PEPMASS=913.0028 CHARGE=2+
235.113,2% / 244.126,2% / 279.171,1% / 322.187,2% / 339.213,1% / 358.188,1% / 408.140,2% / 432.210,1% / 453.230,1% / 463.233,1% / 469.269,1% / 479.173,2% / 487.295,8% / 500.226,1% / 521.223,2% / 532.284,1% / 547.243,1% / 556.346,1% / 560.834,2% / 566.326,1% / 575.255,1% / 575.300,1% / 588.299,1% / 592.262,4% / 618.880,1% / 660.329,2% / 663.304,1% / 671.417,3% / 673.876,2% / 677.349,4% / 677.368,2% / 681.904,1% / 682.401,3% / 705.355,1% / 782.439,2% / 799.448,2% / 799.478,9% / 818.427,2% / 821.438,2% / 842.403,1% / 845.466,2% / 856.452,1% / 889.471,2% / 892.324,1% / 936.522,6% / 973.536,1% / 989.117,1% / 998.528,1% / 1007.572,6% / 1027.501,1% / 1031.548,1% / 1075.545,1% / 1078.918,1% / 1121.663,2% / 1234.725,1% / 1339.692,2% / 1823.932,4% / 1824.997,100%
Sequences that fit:
1) LAYDELLAHQLALAQR, probability 99%
Mods: none
Molecular formula: C82H133N23O24
Error: +0.9 ppm
Share of listed intensity explained: 72%
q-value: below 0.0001
Protein's organism: Caulobacter vibrioides
What each peak is: [(487.30, "y4"), (671.42, "y6"), (799.48, "y7"), (936.52, "y8"), (1007.57, "y9"), (560.83, "y10^2+"), (681.90, "y12^2+"), (856.45, "y15^2+"), (592.26, "b5"), (705.36, "b6"), (818.43, "b7"), (889.47, "b8"), (782.44, "y7-NH3"), (677.35, "a6"), (1825.00, "precursor"), (322.19, "internal-LAH"), (408.14, "internal-YDE"), (521.22, "internal-YDEL")]

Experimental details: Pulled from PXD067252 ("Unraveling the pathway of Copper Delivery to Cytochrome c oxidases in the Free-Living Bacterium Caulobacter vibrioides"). The sample was sourced from Caulobacter vibrioides NA1000. Recorded for this sample: strain: NA1000; material: whole cells. Enzyme: trypsin. Acquisition was done on timsTOF Pro.